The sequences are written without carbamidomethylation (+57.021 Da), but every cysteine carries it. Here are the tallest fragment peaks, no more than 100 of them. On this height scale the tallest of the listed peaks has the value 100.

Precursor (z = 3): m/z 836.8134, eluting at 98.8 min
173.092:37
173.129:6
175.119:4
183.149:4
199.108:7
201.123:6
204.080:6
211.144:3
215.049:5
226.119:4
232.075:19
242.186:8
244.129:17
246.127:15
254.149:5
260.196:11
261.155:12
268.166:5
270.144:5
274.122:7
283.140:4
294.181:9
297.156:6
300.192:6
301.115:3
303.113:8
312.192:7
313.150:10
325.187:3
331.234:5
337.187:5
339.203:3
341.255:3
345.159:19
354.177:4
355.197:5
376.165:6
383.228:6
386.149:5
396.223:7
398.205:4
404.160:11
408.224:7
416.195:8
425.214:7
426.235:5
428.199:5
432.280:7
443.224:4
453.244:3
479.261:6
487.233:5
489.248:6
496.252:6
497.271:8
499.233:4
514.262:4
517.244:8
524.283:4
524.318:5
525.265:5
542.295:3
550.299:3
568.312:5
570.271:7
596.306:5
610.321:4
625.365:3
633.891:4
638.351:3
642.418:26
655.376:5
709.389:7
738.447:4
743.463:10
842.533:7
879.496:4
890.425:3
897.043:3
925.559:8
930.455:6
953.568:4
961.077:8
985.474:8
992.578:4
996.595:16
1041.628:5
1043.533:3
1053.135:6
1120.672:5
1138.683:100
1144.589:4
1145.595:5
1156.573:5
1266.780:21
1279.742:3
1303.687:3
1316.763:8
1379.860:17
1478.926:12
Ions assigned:
- 260.196: y2 +LK
- 331.234: y3 +A
- 432.280: y4 +T
- 642.418: y6 +PL
- 743.463: y7 +T
- 842.533: y8 +V
- 1041.628: y10 +AQ
- 1138.683: y11 +P
- 1266.780: y12 +K
- 633.891: y12++
- 1379.860: y13 +L
- 1478.926: y14 +V
- 897.043: y17++ +NTV
- 925.559: y18++ +G
- 961.077: y19++ +A
- 996.595: y20++ +A
- 1053.135: y21++ +L
- 173.092: b2 +TA
- 244.129: b3 +A
- 404.160: b4 +C
- 517.244: b5 +L
- 242.186: y2-H2O
- 953.568: y9-NH3
- 1120.672: y11-H2O
- 226.119: b3-H2O
- 386.149: b4-H2O
- 499.233: b5-H2O
- 570.271: b6-H2O
- 376.165: a4
- 489.248: a5
- 173.129: TV-CO internal
- 183.149: PL-CO internal
- 199.108: TP internal
- 201.123: TV internal
- 204.080: AC-CO internal
- 211.144: PL internal
- 232.075: AC internal
- 246.127: CL-CO internal
- 274.122: CL internal
- 294.181: TPL-H2O internal
- 297.156: PAQ internal
- 300.192: TVV internal
- 303.113: AAC internal
- 312.192: TPL internal
- 341.255: VLK internal
- 345.159: ACL internal
- 383.228: PLTA internal
- 396.223: PAQV internal
- 416.195: AACL internal
- 426.235: QVTP internal
- 497.271: PAQVT internal
Peptide call: TAACLAAGNTVVLKPAQVTPLTALK - 99%
Modifications: only the fixed ones; Formula: C111H194N30O33S; Calculated monoisotopic mass: 2507.4145 Da; Precursor error: +1.5 ppm; Share of listed intensity explained: 70%; Backbone bonds with an ion: 18 of 24; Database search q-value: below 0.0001; From protein: formyltetrahydrofolate dehydrogenase (aldh1l1, A0A8C4HCS5); Location: 623-647; Taxon: Dicentrarchus labrax; Measured neutral mass: 2507.418 Da

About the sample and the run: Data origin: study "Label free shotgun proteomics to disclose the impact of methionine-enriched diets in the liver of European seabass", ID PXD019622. Sample origin: Dicentrarchus labrax. The sample: material: liver; time: 85 days of feeding. Proteins were cut into peptides with trypsin. The data come from Q Exactive.